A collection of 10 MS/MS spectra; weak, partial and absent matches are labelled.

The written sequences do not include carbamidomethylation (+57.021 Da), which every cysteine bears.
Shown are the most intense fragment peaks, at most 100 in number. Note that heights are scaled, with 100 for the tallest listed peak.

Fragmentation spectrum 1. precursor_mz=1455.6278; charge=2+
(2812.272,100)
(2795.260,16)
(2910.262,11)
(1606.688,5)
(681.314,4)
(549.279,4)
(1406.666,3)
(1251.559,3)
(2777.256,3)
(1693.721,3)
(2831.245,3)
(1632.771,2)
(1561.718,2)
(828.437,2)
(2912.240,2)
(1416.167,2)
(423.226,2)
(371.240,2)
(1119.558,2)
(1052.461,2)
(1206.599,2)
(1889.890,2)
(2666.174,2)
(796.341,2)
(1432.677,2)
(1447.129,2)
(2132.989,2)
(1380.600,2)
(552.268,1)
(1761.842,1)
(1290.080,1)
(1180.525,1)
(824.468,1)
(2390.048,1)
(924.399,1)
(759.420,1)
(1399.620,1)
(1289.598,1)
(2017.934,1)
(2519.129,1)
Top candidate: SFGTRPLS[Phospho]SGFSPEEAQQQDEEFEK 0.60; alternatively SFGTRPLSS[Phospho]GFSPEEAQQQDEEFEK 0.30; alternatively SFGTRPLSSGFS[Phospho]PEEAQQQDEEFEK 0.05
These differ only in where the modification sits.
Assignments (top candidate): 423.226 y3, 549.279 b5, 552.268 y4, 681.314 y5, 759.420 b7, 796.341 y6, 828.437 b8-H3PO4, 924.399 y7, 1052.461 y8, 1119.558 b11-H3PO4, 1180.525 y9, 1206.599 b12-H3PO4, 1251.559 y10, 1289.598 y23-H3PO4^2, 1380.600 y11, 1447.129 parent-NH3^2, 1606.688 y13, 1632.771 b16-H3PO4, 1693.721 y14, 2390.048 b22-H3PO4, 2666.174 b24-H3PO4, 2910.262 parent

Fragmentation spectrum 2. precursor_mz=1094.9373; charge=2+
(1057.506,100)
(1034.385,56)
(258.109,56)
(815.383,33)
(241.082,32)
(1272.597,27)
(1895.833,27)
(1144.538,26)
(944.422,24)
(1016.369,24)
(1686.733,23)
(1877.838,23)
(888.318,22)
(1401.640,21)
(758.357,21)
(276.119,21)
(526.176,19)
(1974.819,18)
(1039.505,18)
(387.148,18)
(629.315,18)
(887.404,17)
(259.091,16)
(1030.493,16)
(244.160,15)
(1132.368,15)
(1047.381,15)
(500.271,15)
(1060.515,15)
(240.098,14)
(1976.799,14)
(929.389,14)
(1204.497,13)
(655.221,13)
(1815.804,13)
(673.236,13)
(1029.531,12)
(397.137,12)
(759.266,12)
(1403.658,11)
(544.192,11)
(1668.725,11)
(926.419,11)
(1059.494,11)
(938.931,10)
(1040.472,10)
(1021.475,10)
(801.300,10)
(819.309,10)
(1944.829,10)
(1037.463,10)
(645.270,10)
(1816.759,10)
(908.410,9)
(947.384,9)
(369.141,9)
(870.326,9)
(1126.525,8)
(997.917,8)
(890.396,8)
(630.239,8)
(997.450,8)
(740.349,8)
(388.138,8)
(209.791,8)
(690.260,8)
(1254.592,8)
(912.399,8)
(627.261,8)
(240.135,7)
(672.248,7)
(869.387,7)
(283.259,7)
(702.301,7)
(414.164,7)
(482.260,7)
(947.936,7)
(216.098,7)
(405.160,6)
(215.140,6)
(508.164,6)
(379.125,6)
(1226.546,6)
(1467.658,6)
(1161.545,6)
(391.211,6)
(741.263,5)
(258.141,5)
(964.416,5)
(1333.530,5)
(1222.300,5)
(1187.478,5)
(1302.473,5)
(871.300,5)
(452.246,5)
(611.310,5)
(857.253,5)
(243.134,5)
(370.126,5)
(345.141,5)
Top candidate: LEKEEEEGISQES[Phospho]SEEEQ 0.60; alternatively LEKEEEEGISQESS[Phospho]EEEQ 0.40
These differ only in where the modification sits.
Assignments (top candidate): 215.140 a2, 216.098 SQ internal, 243.134 b2, 258.109 y2-H2O, 259.091 y2-NH3, 276.119 y2, 345.141 SQE internal, 387.148 y3-H2O, 388.138 y3-NH3, 405.160 y3, 482.260 b4-H2O, 500.271 b4, 611.310 b5-H2O, 629.315 b5, 690.260 y6-H3PO4, 740.349 b6-H2O, 758.357 b6, 869.387 b7-H2O, 887.404 b7, 926.419 b8-H2O, 944.422 b8, 1034.385 y9-H3PO4, 1040.472 b9-NH3, 1057.506 b9, 1126.525 b10-H2O, 1132.368 y9, 1144.538 b10, 1204.497 y11-H3PO4, 1254.592 b11-H2O, 1272.597 b11, 1302.473 y11, 1333.530 y12-H3PO4, 1401.640 b12, 1686.733 b15-H3PO4, 1944.829 b17-H3PO4

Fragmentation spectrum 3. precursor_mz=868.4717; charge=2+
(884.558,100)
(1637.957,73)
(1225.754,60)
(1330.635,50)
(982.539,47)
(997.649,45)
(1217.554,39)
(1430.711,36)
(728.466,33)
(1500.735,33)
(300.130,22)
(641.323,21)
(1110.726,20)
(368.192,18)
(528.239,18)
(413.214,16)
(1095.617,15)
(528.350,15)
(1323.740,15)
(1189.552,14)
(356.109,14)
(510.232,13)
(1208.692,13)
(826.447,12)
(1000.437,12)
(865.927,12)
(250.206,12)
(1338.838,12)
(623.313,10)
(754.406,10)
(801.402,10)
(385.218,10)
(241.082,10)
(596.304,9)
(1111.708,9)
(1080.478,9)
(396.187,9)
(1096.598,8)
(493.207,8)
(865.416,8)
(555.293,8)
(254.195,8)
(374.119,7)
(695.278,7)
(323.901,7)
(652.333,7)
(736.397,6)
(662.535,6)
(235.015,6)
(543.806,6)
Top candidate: GGGQLDLLGVSLAS[Phospho]LKK 0.95; alternatively GGGQLDLLGVS[Phospho]LASLKK 0.05
These differ only in where the modification sits.
Assignments (top candidate): 300.130 b4, 385.218 a5, 396.187 b5-NH3, 413.214 b5, 510.232 b6-H2O, 528.239 b6, 528.350 y5-H3PO4, 555.293 y4, 623.313 b7-H2O, 641.323 b7, 728.466 y7-H3PO4, 736.397 b8-H2O, 754.406 b8, 826.447 y7, 884.558 y9-H3PO4, 982.539 y9, 997.649 y10-H3PO4, 1095.617 y10, 1110.726 y11-H3PO4, 1208.692 y11, 1225.754 y12-H3PO4, 1323.740 y12, 1330.635 b14-H2O, 1338.838 y13-H3PO4

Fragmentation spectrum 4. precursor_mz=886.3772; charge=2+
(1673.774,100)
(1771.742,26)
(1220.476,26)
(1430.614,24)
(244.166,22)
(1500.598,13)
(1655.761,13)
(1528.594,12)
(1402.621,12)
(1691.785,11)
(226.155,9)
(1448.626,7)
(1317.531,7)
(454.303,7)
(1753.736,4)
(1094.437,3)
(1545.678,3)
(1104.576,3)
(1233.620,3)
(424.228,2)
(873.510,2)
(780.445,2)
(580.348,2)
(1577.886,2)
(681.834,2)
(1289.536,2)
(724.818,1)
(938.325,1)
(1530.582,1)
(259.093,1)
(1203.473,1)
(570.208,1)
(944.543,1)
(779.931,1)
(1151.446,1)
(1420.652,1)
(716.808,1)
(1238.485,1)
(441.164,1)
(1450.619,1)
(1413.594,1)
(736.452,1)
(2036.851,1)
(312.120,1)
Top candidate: [Gln->pyro-Glu]-QAEEECAHRGS[Phospho]PLPK 0.99
Assignments: 226.155 y2-H2O, 244.166 y2, 312.120 b3, 441.164 b4, 454.303 y4, 570.208 b5, 580.348 y6-H3PO4, 681.834 y12-H3PO4^2, 736.452 y7-H3PO4, 873.510 y8-H3PO4, 938.325 b8, 944.543 y9-H3PO4, 1094.437 b9, 1104.576 y10-H3PO4, 1151.446 b10, 1220.476 b11-H3PO4, 1233.620 y11-H3PO4, 1317.531 b12-H3PO4, 1430.614 b13-H3PO4, 1500.598 a13, 1528.594 b13, 1771.742 parent

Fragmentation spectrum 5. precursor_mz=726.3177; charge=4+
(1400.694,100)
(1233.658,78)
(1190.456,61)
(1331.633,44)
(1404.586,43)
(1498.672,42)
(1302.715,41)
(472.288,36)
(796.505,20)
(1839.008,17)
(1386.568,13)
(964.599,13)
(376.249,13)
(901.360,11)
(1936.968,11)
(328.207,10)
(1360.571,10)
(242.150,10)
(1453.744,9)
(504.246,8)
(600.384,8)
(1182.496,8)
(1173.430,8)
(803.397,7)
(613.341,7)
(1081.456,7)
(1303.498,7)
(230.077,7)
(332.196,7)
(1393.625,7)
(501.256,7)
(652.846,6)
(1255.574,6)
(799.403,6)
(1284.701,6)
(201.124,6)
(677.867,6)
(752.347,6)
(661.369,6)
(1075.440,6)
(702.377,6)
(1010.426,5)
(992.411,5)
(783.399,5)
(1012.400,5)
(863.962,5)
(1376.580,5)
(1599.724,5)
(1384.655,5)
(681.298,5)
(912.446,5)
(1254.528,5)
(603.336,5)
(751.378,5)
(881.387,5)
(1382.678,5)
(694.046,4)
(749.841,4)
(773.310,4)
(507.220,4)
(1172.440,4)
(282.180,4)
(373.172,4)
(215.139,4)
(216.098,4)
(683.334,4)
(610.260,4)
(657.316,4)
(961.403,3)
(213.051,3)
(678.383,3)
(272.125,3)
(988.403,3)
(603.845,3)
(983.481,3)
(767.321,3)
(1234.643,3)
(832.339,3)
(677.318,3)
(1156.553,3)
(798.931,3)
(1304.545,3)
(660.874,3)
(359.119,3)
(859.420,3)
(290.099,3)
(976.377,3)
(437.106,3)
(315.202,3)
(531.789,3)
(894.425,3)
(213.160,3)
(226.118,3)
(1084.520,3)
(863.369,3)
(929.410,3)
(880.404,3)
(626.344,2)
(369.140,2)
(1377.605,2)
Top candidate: DNEEREQSSDLTPS[Phospho]GDVS[Phospho]PVKPLSR 0.98
Assignments: 201.124 LS internal, 213.051 b2-NH3, 215.139 LT internal, 216.098 QS internal, 230.077 b2, 272.125 GDV internal, 290.099 SSD internal, 359.119 b3, 437.106 PS[Phospho]GD internal, 472.288 y4, 531.789 y9^2, 600.384 y5, 749.841 y13^2, 751.378 y14-H3PO4^2, 773.310 b6, 796.505 y7, 901.360 b7, 964.599 y9-H3PO4, 988.403 b8, 1075.440 b9, 1172.440 b10-H2O, 1173.430 b10-NH3, 1190.456 b10, 1386.568 b12-H2O, 1400.694 y13-H3PO4, 1404.586 b12, 1498.672 y13, 1599.724 y14

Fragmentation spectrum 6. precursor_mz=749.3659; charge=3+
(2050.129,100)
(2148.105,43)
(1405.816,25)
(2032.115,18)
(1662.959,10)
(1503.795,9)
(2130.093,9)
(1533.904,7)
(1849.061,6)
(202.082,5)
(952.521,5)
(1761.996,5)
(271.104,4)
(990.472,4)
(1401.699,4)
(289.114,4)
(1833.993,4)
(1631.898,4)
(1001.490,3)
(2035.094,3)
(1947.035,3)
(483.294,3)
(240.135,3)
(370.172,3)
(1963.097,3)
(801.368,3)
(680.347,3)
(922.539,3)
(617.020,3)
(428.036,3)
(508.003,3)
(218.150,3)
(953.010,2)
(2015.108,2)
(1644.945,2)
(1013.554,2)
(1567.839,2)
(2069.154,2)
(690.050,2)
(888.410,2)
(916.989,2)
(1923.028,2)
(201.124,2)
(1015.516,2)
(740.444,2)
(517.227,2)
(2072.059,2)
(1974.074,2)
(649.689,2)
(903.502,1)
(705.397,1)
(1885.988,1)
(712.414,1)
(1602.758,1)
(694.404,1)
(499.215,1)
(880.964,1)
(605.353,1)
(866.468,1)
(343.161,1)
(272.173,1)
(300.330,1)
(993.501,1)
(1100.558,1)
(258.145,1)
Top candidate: SNSVEKPVSSILS[Phospho]RT[Phospho]PSVAK 0.30; alternatively SNSVEKPVSSILS[Phospho]RTPS[Phospho]VAK 0.20; alternatively SNSVEKPVSS[Phospho]ILSRT[Phospho]PSVAK 0.10; alternatively SNSVEKPVS[Phospho]SILSRT[Phospho]PSVAK 0.10
These differ only in where the modification sits.
Assignments (top candidate): 201.124 y2-NH3, 202.082 b2, 218.150 y2, 271.104 b3-H2O, 289.114 b3, 370.172 b4-H2O, 483.294 y5-H2O, 499.215 b5-H2O, 517.227 b5, 740.444 y7-H3PO4, 880.964 y16-H3PO4^2, 1015.516 b10, 1503.795 y14-H3PO4, 1631.898 y15-H3PO4, 1947.035 y18-H3PO4

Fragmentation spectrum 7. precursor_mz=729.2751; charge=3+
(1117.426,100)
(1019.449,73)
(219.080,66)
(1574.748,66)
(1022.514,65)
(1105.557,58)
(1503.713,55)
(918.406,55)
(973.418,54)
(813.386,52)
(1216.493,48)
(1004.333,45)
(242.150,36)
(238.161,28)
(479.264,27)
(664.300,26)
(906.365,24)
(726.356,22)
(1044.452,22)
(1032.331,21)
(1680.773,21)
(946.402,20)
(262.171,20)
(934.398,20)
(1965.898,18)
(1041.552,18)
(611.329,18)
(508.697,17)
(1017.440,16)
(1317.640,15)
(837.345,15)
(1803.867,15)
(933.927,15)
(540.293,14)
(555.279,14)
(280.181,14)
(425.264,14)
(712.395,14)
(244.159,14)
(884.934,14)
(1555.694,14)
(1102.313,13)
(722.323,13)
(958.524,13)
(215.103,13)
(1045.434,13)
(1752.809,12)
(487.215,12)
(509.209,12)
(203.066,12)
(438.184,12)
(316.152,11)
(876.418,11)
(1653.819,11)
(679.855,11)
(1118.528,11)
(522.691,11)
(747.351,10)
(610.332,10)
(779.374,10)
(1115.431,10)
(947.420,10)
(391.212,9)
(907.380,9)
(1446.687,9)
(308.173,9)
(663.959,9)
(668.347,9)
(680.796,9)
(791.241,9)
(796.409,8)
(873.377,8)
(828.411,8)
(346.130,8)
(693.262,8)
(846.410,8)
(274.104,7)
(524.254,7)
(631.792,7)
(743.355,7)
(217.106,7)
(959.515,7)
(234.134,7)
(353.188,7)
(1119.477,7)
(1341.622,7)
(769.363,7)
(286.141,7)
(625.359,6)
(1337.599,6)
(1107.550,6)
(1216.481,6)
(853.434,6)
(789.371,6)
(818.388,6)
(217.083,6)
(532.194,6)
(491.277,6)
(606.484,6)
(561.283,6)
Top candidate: HQQDS[Phospho]DLS[Phospho]AACSDADLHR 0.90
Assignments: 425.264 y3, 487.215 y8^2, 509.209 b4, 522.691 b9-H3PO4^2, 540.293 y4, 611.329 y5, 693.262 b6-H3PO4, 726.356 y6, 791.241 b6, 813.386 y7, 973.418 y8, 1044.452 y9, 1115.431 b10-H3PO4

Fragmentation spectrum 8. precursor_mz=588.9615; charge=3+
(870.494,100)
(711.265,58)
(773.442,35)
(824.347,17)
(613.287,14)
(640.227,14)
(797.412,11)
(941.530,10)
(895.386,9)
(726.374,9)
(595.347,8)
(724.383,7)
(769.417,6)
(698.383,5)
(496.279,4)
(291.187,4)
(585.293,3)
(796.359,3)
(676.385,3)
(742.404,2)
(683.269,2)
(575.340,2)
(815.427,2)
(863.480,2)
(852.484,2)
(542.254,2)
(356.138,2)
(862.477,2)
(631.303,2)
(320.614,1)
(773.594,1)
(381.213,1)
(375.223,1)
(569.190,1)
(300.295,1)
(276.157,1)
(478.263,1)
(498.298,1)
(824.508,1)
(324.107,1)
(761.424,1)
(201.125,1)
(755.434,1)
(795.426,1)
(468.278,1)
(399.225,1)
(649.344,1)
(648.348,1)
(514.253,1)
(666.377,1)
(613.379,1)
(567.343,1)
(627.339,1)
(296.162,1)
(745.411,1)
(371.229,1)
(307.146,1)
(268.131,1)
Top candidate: RS[Phospho]MGGAAIAPPTSLVEK 0.99
Assignments: 201.125 SL internal, 276.157 y2, 296.162 PPT internal, 307.146 b7-H3PO4^2, 320.614 b6^2, 324.107 b2, 356.138 b7^2, 375.223 y3, 399.225 PTSL internal, 496.279 PPTSL internal, 542.254 b6-H3PO4, 569.190 b5, 575.340 y5, 595.347 PPTSLV internal, 613.287 b7-H3PO4, 627.339 PTSLVE internal, 640.227 b6, 676.385 y6, 683.269 a7, 711.265 b7, 726.374 b8-H3PO4, 755.434 y7-H2O, 773.442 y7, 796.359 a8, 797.412 b9-H3PO4, 824.347 b8, 852.484 y8-H2O, 870.494 y8, 895.386 b9, 941.530 y9

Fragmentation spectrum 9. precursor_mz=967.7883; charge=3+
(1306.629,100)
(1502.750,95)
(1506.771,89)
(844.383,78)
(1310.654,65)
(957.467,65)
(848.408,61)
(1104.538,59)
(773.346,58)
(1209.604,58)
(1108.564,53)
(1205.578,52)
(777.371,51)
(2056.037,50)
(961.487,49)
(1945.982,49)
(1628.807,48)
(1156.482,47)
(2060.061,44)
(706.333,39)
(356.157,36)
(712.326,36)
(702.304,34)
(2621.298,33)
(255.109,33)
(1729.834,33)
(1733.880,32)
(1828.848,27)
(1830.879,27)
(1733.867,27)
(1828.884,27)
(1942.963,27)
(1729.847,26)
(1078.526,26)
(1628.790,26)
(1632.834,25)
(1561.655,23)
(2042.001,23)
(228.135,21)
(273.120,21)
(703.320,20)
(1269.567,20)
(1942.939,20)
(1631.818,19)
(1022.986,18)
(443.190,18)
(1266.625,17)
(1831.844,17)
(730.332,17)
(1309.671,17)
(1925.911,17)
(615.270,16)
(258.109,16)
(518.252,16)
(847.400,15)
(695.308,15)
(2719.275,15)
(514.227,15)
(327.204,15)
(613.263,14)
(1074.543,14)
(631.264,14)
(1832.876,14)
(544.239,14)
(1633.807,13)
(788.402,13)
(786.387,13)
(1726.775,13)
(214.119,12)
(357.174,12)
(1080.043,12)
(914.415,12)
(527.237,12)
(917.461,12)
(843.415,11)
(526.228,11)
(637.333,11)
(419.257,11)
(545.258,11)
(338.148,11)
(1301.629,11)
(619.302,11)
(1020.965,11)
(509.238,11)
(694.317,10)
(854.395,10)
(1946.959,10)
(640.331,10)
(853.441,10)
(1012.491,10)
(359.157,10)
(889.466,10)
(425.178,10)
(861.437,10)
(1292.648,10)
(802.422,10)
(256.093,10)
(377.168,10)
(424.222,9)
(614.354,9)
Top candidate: NASTSTSVINVTGS[Phospho]PVTTFLAASTHDDK 0.99
Assignments: 255.109 b3-H2O, 256.093 b3-NH3, 273.120 b3, 327.204 VIN internal, 356.157 b4-H2O, 359.157 y3-H2O, 377.168 y3, 443.190 b5-H2O, 514.227 y4, 544.239 b6-H2O, 615.270 y5, 631.264 b7-H2O, 702.304 y6, 730.332 b8-H2O, 773.346 y7, 786.387 y15-H3PO4^2, 843.415 b9-H2O, 844.383 y8, 861.437 b9, 914.415 y17^2, 957.467 y9, 1020.965 y19^2, 1074.543 b11, 1104.538 y10, 1205.578 y11, 1301.629 b14-H3PO4, 1306.629 y12, 1309.671 y26-H3PO4^2, 1502.750 y14, 1628.790 y16-H3PO4, 1726.775 y16, 1729.834 y17-H3PO4, 1942.939 y19-H3PO4, 2056.037 y20-H3PO4

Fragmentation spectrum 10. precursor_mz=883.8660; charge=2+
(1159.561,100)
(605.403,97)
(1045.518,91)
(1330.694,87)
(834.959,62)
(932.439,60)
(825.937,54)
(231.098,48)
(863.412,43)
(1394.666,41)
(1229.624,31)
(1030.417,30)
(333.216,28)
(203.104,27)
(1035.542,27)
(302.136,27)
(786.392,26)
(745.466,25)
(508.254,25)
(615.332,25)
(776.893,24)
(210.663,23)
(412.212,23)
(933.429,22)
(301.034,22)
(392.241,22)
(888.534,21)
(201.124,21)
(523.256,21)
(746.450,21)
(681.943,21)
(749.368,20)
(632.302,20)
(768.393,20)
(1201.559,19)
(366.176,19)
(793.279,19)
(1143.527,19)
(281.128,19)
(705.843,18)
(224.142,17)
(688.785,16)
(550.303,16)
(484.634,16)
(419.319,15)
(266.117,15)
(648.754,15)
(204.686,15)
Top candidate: AAS[Phospho]SLNLS[Phospho]NGETESVK 0.50; alternatively AASS[Phospho]LNLS[Phospho]NGETESVK 0.40
These differ only in where the modification sits.
Assignments (top candidate): 333.216 y3, 412.212 b5-H3PO4, 523.256 y10-H3PO4^2, 749.368 y7, 863.412 y8, 932.439 y9-H3PO4, 1030.417 y9, 1045.518 y10-H3PO4, 1159.561 y11-H3PO4

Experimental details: organism=Homo sapiens. Protein digestion was performed with trypsin. The measurements were made on Q Exactive HF-X. Note that fragments of known charge are reported as if singly charged.